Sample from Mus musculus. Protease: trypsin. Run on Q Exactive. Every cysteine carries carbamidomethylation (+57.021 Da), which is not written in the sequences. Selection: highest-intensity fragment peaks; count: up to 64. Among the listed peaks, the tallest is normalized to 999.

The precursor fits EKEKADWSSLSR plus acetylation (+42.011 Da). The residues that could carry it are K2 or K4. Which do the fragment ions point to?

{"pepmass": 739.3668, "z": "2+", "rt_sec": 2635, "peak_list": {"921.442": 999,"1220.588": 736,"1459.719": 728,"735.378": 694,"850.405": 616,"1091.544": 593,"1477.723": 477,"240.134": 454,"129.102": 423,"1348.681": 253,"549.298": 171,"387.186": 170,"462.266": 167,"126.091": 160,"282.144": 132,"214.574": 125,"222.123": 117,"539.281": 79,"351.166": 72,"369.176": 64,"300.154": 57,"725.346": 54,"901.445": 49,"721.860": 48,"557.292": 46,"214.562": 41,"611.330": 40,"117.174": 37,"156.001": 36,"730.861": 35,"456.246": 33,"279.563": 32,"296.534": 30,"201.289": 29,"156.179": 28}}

K4 carries the modification: EKEK(ac)ADWSSLSR. Putting the modification on K4 matches b3 at 387.186, y9 at 1091.544 and y10 at 1220.588; putting it on K2 does not.

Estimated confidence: confident, 99%
Interpreted peaks: 462.266 y4, 549.298 y5, 735.378 y6, 850.405 y7, 921.442 y8, 1091.544 y9, 1220.588 y10, 1348.681 y11, 387.186 b3, 557.292 b4, 240.134 b2-H2O, 369.176 b3-H2O, 539.281 b4-H2O, 725.346 b6-H2O, 1477.723 parent, 282.144 internal EK(ac)-H2O, 300.154 internal EK(ac), 126.091 imm(K(ac)-NH3)